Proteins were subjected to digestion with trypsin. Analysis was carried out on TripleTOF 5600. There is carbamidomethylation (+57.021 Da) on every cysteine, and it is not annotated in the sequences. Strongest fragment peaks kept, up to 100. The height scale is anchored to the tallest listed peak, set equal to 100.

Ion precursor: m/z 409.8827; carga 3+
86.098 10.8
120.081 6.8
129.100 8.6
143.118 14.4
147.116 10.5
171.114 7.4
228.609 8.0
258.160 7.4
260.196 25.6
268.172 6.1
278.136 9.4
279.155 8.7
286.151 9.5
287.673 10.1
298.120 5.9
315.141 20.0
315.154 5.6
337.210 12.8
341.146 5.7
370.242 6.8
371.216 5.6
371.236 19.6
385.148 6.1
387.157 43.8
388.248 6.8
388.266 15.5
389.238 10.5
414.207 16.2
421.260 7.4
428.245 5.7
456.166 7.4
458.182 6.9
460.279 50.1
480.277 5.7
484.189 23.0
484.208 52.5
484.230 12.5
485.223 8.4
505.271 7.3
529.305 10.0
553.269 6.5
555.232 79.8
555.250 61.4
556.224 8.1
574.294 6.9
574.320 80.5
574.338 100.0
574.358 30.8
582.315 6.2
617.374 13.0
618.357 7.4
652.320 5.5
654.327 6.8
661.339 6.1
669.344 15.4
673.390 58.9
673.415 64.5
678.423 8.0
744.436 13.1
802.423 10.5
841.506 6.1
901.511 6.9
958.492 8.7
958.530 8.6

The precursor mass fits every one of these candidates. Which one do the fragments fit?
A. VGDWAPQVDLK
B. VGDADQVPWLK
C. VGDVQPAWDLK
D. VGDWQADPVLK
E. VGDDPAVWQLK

E; VGDDPAVWQLK. Matched fragment ions of the b and y series: 1 for A, 2 for B, 1 for C, 1 for D and 11 for E.

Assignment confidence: very high
Annotation: y1 147.116, y2 260.196, y3 388.248, y4 574.338, y4++ 287.673, y5 673.415, y5++ 337.210, y6 744.436, y7 841.506, y7++ 421.260, b4 387.157, b5 484.208, b6 555.232, b7 654.327, y3-NH3 371.236, y4-NH3++ 279.155, a2 129.100, AV-CO internal 143.118, AV internal 171.114, imm(L/I) 86.098